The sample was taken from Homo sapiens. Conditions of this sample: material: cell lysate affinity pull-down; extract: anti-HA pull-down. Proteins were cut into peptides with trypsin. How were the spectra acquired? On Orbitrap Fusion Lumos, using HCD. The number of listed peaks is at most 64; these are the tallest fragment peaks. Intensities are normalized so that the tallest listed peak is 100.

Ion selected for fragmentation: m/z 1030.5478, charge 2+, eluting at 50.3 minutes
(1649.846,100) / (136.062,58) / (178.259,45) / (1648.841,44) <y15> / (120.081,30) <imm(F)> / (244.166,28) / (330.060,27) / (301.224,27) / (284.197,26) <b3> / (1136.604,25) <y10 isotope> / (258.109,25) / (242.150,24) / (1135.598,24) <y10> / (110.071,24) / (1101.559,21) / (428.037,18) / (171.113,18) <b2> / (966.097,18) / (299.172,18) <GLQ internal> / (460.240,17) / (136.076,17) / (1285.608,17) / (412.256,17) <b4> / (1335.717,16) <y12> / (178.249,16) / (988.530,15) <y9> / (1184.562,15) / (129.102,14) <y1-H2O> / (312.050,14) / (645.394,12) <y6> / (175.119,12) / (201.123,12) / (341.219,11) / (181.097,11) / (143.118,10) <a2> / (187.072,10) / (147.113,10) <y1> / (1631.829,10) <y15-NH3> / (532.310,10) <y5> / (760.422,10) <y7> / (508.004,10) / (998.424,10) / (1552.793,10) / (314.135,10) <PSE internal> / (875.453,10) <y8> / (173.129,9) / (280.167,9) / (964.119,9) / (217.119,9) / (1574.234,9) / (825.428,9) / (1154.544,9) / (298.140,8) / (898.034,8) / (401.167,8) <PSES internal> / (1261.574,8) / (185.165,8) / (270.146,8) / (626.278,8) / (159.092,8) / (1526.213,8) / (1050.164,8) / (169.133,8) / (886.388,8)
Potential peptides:
* LGLQPSESIFLDDLGTNLK (confidence 99%)
Error: -1.3 ppm
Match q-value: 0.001
Taxon: Homo sapiens
Peptide ends: one end was not made by the enzyme
Order not shown by the fragments: L1-G2, P5-E7, S8-I9, G15-L18